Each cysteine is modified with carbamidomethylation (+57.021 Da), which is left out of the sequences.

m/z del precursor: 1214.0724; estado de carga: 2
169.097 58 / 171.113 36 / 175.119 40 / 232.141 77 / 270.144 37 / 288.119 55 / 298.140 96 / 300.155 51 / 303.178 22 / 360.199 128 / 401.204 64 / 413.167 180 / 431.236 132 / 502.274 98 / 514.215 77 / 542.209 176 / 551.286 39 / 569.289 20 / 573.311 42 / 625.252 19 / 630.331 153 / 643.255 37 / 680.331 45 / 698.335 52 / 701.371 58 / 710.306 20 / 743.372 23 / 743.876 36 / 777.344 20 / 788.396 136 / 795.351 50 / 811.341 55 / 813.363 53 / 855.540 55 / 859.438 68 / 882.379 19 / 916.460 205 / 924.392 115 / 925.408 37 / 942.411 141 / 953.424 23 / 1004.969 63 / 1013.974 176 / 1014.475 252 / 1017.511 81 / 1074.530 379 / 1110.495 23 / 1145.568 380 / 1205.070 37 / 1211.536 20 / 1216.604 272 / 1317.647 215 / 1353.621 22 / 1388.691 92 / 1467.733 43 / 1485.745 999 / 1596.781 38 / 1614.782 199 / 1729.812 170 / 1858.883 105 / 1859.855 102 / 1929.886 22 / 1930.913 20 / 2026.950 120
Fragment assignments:
mz,ion
1485.745,y19
1145.568,y15
1074.530,y14
1216.604,y16
1014.475,y24^2 13C
1317.647,y17
916.460,y12
1614.782,y20
413.167,PAED internal
542.209,PAEDE internal
1013.974,y24^2
1729.812,y21
630.331,y8
942.411,b9
788.396,y10
431.236,y5
360.199,y4
2026.950,y24
924.392,b9-18
502.274,y6
298.140,PAE internal
1388.691,y18
1017.511,y13
232.141,y2
859.438,y11
401.204,b4
1004.969,y24-18^2
701.371,y9
169.097,PA internal
288.119,GET internal
813.363,b8
698.335,b7
300.155,b3
795.351,b8-18
680.331,b7-18
1467.733,y19-18
573.311,y7
175.119,y1
551.286,b6-18
1596.781,y20-18
1205.070,parent-18^2
270.144,TPA internal
171.113,b2
743.876,y19^2 13C
743.372,y19^2
1110.495,b11
1929.886,y23
303.178,y3
1353.621,b14
569.289,b6
1211.536,b12
ID: LGETPAEDEPATAAGTGASAGAAAGAGR
ID confidence: 0.99
Modified residues: none
Source protein: SUF system FeS cluster assembly SufBD core domain-containing protein (FRAAL4562, Q0RH30)
Taxon: Frankia alni
Observed mass: 2426.130 Da

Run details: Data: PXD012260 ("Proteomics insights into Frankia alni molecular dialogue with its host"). The sample originates from Frankia alni ACN14a. Proteolysis was carried out with trypsin. Recorded on Q Exactive.